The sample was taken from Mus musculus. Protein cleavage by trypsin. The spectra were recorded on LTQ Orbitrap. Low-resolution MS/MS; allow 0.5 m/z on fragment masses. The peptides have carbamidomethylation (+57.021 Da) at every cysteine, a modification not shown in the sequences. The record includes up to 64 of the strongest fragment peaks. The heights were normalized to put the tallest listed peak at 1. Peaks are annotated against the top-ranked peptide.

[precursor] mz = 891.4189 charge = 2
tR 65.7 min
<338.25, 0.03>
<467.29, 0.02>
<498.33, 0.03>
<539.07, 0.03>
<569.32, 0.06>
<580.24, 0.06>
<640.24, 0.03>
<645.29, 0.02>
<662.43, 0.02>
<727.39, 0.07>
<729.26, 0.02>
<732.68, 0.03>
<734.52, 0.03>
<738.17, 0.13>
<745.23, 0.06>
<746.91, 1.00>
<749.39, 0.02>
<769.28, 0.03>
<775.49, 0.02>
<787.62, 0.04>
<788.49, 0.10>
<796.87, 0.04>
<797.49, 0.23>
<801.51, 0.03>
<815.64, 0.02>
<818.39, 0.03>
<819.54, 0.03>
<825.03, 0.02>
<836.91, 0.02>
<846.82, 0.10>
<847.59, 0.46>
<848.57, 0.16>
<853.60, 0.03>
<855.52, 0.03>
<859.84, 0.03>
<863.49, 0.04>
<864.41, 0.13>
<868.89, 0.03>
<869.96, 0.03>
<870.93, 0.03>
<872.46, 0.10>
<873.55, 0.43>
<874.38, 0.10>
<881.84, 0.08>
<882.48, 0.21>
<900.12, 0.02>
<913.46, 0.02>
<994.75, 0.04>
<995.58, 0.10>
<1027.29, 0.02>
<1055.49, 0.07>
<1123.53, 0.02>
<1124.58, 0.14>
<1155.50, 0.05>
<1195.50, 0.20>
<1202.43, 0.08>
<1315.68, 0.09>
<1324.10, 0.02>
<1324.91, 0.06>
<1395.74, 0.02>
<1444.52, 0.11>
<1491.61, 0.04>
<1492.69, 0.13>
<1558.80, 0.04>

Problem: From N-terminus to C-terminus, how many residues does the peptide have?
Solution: Number of residues: 16.

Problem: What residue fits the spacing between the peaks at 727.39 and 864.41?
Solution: Measured gap 137.02 versus residue mass 137.06: a match to histidine (H).

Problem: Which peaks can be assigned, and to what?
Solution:
746.91  y(13)++
797.49  y(14)++
882.48  precursor-H2O++
1195.50  y(10)
1124.58  y(9)
1492.69  y(13)
864.41  y(7)
1444.52  b(13)
788.49  y(14)-H2O++
995.58  y(8)
1315.68  b(12)
1202.43  b(11)
1055.49  b(10)
727.39  y(6)
580.24  y(5)
569.32  b(6)-H2O
1558.80  b(14)
338.25  y(3)
498.33  y(8)++
640.24  b(7)-H2O
769.28  b(8)-H2O
1395.74  y(12)
467.29  y(4)

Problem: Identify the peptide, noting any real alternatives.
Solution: GMTPAEAEMHFLENAK[+6.0201] (confident, 99%)